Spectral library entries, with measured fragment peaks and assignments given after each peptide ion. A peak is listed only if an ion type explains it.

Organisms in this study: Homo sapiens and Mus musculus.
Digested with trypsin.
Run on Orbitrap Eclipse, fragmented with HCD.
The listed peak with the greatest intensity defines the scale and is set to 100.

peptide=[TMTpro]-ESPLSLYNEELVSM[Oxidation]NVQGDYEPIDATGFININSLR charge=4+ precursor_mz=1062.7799
    120.081(19) "immonium F"
    136.076(100) "immonium Y"
    158.092(10) "y1-NH3+"
    175.119(34) "y1+"
    183.149(55) "int PL-CO"
    211.144(12) "int PL"
    228.134(16) "int VQ"
    235.075(19) "int SM[Oxidation]"
    244.093(20) "int NE"
    259.092(12) "int EE"
    262.085(10) "int M[Oxidation]N"
    278.114(15) "int YN"
    301.114(15) "int QGD"
    326.171(55) "int PID"
    349.118(29) "int SM[Oxidation]N"
    361.154(12) "int M[Oxidation]NV"
    373.136(21) "int NEE"
    375.235(14) "y3+"
    397.208(13) "int PIDA"
    434.257(61) "b1+"
    448.186(24) "int VSM[Oxidation]N"
    472.252(14) "y4-NH3+"
    489.278(25) "y4+"
    493.294(10) "a2+"
    503.279(13) "b2-H2O+"
    521.289(91) "b2+"
    536.199(9) "int YNEE"
    602.363(16) "y5+"
    703.431(24) "a4+"
    716.405(51) "y6+"
    731.426(64) "b4+"
    790.463(10) "a5+"
    800.447(69) "b5-H2O+"
    818.458(88) "b5+"
    829.489(36) "y7+"
    903.548(19) "a6+"
    913.532(41) "b6-H2O+"
    931.541(79) "b6+"
    976.557(22) "y8+"
    1033.578(79) "y9+"
    1066.611(13) "a7+"
    1094.605(48) "b7+"
    1134.626(60) "y10+"
    1205.663(53) "y11+"
    1208.648(17) "b8+"
    1320.688(47) "y12+"
    1337.687(14) "b9+"
    1466.731(26) "b10+"
    1512.815(10) "y14-H2O+"
    1530.826(52) "y14+"
    1531.828(56) "y14+ 13C"
    1579.818(16) "b11+"
Estimated confidence: 99%

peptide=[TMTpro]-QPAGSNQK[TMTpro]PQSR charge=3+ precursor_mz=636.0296
    158.092(6) "y1-NH3+"
    175.119(23) "y1+"
    198.124(6) "int PQ-CO"
    226.118(19) "int PQ"
    262.151(6) "y2+"
    305.214(42) "tag ion"
    313.151(7) "int PQS"
    405.278(33) "a1+"
    433.273(100) "b1+"
    470.236(12) "y4-NH3+"
    487.262(59) "y4+"
    555.252(8) "int PAGSNQ"
    601.363(8) "b3+"
    658.385(9) "b4+"
    688.882(6) "y10++"
    710.413(6) "b8++"
    728.896(6) "y11-NH3++"
    737.408(52) "y11++"
    919.564(8) "y5+"
    1161.665(6) "y7+"
    1248.700(6) "y8+"
    1305.718(21) "y9+"
    1376.756(10) "y10+"
    1455.797(6) "y11-H2O+"
    1456.784(10) "y11-NH3+"
    1473.809(98) "y11+"
Estimated confidence: 99%

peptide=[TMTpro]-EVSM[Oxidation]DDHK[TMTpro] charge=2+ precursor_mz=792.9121
    305.214(32) "tag ion"
    406.262(23) "a1+"
    434.257(62) "b1+"
    451.320(48) "y1+"
    505.331(17) "a2+"
    533.325(31) "b2+"
    570.367(4) "y2-H2O+"
    588.379(100) "y2+"
    592.363(15) "a3+"
    620.357(20) "b3+"
    685.391(4) "y3-H2O+"
    703.404(37) "y3+"
    760.913(69) "p-CH4SO++"
    818.424(39) "b5-CH4SO+"
    901.469(12) "y5-CH4SO+"
    933.448(58) "b6-CH4SO+"
    988.501(24) "y6-CH4SO+"
    997.448(10) "b6+"
    1070.505(20) "b7-CH4SO+"
    1087.568(16) "y7-CH4SO+"
    1134.498(4) "b7+"
Estimated confidence: 99%

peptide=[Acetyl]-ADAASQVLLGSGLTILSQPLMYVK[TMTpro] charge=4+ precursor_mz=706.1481
    136.076(18) "immonium Y"
    159.076(4) "int AS"
    183.149(15) "int PL-CO"
    187.071(3) "int DA"
    187.144(6) "int LT-CO"
    199.180(5) "int LL-CO"
    201.123(8) "int LS"
    211.144(21) "int PL"
    215.139(5) "int LT"
    216.098(15) "int SQ"
    227.175(4) "int LL"
    229.082(29) "b2+"
    272.124(15) "a3+"
    272.160(3) "int GLT"
    300.119(62) "b3+"
    305.215(11) "tag ion"
    315.166(13) "int SQV"
    342.185(10) "int PLM"
    371.156(39) "b4+"
    428.250(5) "int SQVL"
    440.177(7) "b5-H2O+"
    451.320(100) "y1+"
    458.188(9) "b5+"
    505.248(3) "int PLMY"
    527.817(4) "y6++"
    550.388(43) "y2+"
    568.236(8) "b6-H2O+"
    586.246(7) "b6+"
    667.304(5) "b7-H2O+"
    685.314(24) "b7+"
    713.451(33) "y3+"
    798.395(6) "b8+"
    844.490(26) "y4+"
    957.573(5) "y5+"
    1054.626(15) "y6+"
Estimated confidence: 99%

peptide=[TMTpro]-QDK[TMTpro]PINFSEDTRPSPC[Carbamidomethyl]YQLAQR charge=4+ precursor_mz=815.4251
    136.076(6) "immonium Y"
    158.092(8) "y1-NH3+"
    175.119(36) "y1+"
    258.091(6) "int PC[Carbamidomethyl]"
    258.156(8) "int TR"
    286.151(8) "y2-NH3+"
    305.214(18) "tag ion"
    325.186(7) "int PIN"
    374.215(7) "y3+"
    433.273(15) "b1+"
    487.298(8) "y4+"
    490.804(24) "b3++"
    518.255(9) "y8++"
    548.300(33) "b2+"
    549.213(6) "int PC[Carbamidomethyl]YQ"
    615.357(8) "y5+"
    652.894(6) "b6++"
    680.704(7) "b12+++"
    688.349(8) "y11++"
    738.872(86) "y12++"
    739.373(100) "y12++ 13C"
    778.421(7) "y6+"
    796.383(6) "y13++"
    891.977(7) "b10++"
    892.478(8) "b10++ 13C"
    1035.501(26) "y8+"
    1122.531(9) "y9+"
    1140.042(7) "y19++"
    1219.587(63) "y10+"
    1459.711(10) "y12-NH3+"
    1476.731(28) "y12+"
Estimated confidence: 99%

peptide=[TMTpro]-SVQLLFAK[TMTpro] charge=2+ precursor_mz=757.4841
    120.080(81) "immonium F"
    305.214(55) "tag ion"
    364.251(22) "a1+"
    392.246(100) "b1+"
    451.320(55) "y1+"
    463.320(16) "a2+"
    491.315(34) "b2+"
    522.357(41) "y2+"
    619.374(90) "b3+"
    669.426(41) "y3+"
    704.464(14) "a4+"
    732.457(92) "b4+"
    782.509(28) "y4+"
    817.548(12) "a5+"
    845.541(53) "b5+"
    992.609(24) "b6+"
    1063.649(12) "b7+"
Estimated confidence: 99%